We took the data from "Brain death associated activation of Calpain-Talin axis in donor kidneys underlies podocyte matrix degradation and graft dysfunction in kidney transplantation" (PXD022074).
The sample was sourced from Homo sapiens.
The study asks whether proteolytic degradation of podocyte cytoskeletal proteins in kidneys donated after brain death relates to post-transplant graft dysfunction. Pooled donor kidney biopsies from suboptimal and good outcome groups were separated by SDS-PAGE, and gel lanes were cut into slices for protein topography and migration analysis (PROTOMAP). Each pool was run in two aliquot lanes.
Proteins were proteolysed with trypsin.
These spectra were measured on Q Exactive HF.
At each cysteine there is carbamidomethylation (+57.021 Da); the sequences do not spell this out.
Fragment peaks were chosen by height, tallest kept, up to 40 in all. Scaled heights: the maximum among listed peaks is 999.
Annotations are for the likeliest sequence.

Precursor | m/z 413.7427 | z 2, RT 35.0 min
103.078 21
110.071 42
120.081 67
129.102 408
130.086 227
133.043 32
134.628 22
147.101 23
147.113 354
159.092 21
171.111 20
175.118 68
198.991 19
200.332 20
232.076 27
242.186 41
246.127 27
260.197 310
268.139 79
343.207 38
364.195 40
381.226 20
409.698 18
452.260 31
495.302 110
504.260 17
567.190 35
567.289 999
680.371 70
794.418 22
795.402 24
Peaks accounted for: y(1) at 147.113; y(2) at 260.197; b(2) at 268.139; b(3) at 381.226; b(4) at 452.260; b(5) at 567.289; b(6) at 680.371; y(1)-H2O at 129.102; y(1)-NH3 at 130.086; y(2)-H2O at 242.186; b(3)-NH3 at 364.195
Best match: [-17.0265]-QRLADLK
Match probability: 0.99
PTMs: cyclisation to pyroglutamate on the N-terminus; Molecular formula: C36H63N11O11; Theoretical neutral mass: 825.4709 Da; Precursor error: -0.0 ppm; Backbone bonds with an ion: 5 of 6; Protein's organism: Homo sapiens; Precursor neutral mass: 825.471 Da